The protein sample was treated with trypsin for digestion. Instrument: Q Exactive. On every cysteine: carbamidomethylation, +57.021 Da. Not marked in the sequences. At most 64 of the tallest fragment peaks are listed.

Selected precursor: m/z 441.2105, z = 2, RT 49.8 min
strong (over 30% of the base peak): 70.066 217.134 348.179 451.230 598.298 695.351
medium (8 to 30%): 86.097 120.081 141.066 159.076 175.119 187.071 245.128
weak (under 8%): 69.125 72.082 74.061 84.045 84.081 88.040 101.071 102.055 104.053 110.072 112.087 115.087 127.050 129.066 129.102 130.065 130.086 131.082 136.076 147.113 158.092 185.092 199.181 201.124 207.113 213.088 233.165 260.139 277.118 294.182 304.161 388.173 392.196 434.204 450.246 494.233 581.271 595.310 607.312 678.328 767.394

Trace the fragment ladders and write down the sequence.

With m/z 441.2105 and charge 2+, the precursor has a neutral mass of 880.406 Da.

From the C-terminus, the y series, with water plus one proton (19.018) as its origin:
y1 175.119: +156.101 = R
y2 304.161: +129.042 = E
y3 451.230: +147.069 = F
y4 598.298: +147.068 = F
y5 695.351: +97.053 = P
The gap from the last y ion to the whole peptide (MH+) is 186.06, which corresponds to perhaps W, or A + D, or E + G (order unknown)

Result: (186.06 Da)PFFER, incomplete where a mass is shown.

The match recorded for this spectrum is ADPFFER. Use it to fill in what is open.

The gap of 186.06 is AD, calculated 186.064.
Whole peptide: calculated 880.408 Da, measured 880.406.

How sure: very high, 99%
Peak labels: y1+ at 175.119, y2+ at 304.161, y3+ at 451.230, y4+ at 598.298, y5+ at 695.351, y5++ at 348.179, b2+ at 187.071, y1-NH3+ at 158.092, y3-NH3+ at 434.204, y4-NH3+ at 581.271, y5-NH3+ at 678.328, a2+ at 159.076, DP-CO internal at 185.092, DP internal at 213.088, PF-CO internal at 217.134, PF internal at 245.128, FE internal at 277.118, PFF internal at 392.196, Imm-P at 70.066, Imm-E-H2O at 84.045, Imm-D at 88.040, Imm-E at 102.055, Imm-R-NH3 at 112.087, Imm-F at 120.081